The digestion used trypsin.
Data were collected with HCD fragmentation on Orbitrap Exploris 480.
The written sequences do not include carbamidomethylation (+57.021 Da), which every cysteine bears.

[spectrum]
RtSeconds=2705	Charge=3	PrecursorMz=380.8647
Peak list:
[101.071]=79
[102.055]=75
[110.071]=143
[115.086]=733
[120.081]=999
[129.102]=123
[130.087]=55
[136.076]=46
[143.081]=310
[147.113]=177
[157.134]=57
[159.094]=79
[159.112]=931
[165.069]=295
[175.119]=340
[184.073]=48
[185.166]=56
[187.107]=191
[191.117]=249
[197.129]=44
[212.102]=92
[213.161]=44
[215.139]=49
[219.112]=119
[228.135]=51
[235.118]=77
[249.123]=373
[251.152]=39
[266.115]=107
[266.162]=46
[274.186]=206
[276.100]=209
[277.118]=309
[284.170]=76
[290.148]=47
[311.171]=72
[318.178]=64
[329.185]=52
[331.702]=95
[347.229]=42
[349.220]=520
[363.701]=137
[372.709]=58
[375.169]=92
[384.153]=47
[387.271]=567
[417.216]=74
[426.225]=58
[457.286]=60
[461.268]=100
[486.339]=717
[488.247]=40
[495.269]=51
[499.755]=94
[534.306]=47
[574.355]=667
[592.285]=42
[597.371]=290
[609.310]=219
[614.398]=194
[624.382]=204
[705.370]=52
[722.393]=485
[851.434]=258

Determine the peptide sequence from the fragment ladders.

The precursor ion (m/z 380.8647, charge 3+) has a neutral mass of 1139.572 Da.

y series, read from the C-terminus, beginning at water plus a proton (19.018):
y1 147.113: +128.095 = K
y2 284.170: +137.057 = H
y4 495.269: +211.099 = a gap that may be N + P (this step gives no order)
y5 609.310: +114.041 = N
y6 722.393: +113.083 = L/I
y7 851.434: +129.041 = E
Final y -> MH+: 289.15 = unidentified residues

Reading from the N-terminal end, the b series starts at a proton (1.007):
b2 143.081: +142.074 = perhaps A + A
b3 290.148: +147.067 = F

Putting the steps together: <142.074>FELN<211.099>HK. This is not a full sequence. I and L are not distinguished.

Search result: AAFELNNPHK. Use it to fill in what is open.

The gap of 142.074 is AA, calculated 142.074.
The gap of 211.099 is NP, calculated 211.096.
Its calculated mass is 1139.572 Da, and the precursor gives 1139.572.

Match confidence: confident, 99%
Assignments:
m/z 147.113: y1+
m/z 284.170: y2+
m/z 191.117: y3++
m/z 495.269: y4+
m/z 609.310: y5+
m/z 722.393: y6+
m/z 851.434: y7+
m/z 426.225: y7++
m/z 499.755: y8++
m/z 143.081: b2+
m/z 290.148: b3+
m/z 129.102: y1-H2O+
m/z 130.087: y1-NH3+
m/z 266.162: y2-H2O+
m/z 592.285: y5-NH3+
m/z 705.370: y6-NH3+
m/z 417.216: y7-H2O++
m/z 115.086: a2+
m/z 102.055: Imm-E
m/z 110.071: Imm-H
m/z 120.081: Imm-F